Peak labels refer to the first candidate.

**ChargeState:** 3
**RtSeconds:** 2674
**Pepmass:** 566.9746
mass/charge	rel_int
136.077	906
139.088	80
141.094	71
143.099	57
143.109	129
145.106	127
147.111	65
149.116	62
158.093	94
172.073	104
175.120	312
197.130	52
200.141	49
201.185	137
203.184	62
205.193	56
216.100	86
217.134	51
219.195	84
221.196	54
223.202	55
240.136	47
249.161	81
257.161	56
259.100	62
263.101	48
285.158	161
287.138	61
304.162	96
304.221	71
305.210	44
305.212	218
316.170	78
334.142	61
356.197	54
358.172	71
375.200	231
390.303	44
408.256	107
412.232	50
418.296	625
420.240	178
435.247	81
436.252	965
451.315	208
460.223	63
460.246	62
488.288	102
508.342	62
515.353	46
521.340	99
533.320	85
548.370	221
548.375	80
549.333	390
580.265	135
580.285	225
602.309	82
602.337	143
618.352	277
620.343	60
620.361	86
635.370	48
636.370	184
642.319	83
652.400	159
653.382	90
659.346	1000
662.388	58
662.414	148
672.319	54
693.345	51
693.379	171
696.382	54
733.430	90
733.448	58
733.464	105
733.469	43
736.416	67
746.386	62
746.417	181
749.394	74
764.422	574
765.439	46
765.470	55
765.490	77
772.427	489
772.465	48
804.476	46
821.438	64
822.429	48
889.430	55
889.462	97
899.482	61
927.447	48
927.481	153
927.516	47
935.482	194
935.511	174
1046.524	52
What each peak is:
175.120	y1
304.162	y2
375.200	y3
488.288	y4
602.337	y5
659.346	y6
772.427	y7
935.482	y8
436.252	b1
549.333	b2
636.370	b3
764.422	b4
927.481	b5
158.093	y1-17
287.138	y2-17
358.172	y3-17
642.319	y6-17
1046.524	y9-17
618.352	b3-18
746.417	b4-18
408.256	a1
521.340	a2
172.073	internal GN
216.100	internal SQ
136.077	Imm-Y
305.212	intact tag
Candidate: (+304.21)-MLSQYLGNIAER
Chance of being right: 0.99
Modified residues: an iTRAQ 8-plex tag on the N-terminus; Molecular formula: C67[13C]7H123N20[15N]O22S; Theoretical neutral mass: 1697.9077 Da; Intensity explained: 52%; Backbone bonds with an ion: 11 of 11; Protein: VWFA domain-containing protein (COL6A6, A0ABI7ZNB0); Protein positions: 1369-1380; Species: Felis catus; Neutral mass: 1697.902 Da

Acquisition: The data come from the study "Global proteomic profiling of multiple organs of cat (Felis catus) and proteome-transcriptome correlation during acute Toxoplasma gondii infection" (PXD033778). In terms of species, the sample is from Felis catus. Recorded for this sample: time: 7 days post-infection. The peptides result from digestion with trypsin. MS instrument: TripleTOF 5600.